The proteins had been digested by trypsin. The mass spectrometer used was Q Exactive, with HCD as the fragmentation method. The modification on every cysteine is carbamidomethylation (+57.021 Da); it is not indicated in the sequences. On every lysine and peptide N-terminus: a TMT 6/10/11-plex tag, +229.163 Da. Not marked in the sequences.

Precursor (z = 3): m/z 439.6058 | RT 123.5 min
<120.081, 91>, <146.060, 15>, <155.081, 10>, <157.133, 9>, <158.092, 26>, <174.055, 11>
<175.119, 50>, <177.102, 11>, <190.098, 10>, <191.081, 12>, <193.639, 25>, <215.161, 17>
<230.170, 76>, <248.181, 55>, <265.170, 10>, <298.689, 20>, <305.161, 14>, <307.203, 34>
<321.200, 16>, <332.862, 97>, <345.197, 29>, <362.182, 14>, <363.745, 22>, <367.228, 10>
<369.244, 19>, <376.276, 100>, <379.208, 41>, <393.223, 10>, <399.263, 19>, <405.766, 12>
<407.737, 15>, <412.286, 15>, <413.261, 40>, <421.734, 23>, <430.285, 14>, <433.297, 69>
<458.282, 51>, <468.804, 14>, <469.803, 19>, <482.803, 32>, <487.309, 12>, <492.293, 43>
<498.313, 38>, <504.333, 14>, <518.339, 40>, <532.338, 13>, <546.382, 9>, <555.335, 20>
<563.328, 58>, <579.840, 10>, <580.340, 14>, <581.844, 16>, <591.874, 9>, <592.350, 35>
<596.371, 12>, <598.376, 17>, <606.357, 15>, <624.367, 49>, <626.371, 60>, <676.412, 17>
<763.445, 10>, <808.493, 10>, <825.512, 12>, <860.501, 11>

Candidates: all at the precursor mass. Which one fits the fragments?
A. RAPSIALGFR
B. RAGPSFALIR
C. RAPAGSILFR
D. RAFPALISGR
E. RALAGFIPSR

RAPSIALGFR, option A.

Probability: 99%
Ion assignments: 120.081: immonium F, 158.092: y1-NH3, 175.119: y1, 193.639: b1++, 230.170: intact tag, 305.161: y2-NH3, 321.200: b4++, 362.182: y3-NH3, 379.208: y3, 413.261: b6++, 469.803: b7++, 492.293: y4, 498.313: b8++, 563.328: y5, 624.367: b4-NH3, 676.412: y6, 763.445: y7, 808.493: b6-NH3, 825.512: b6, 860.501: y8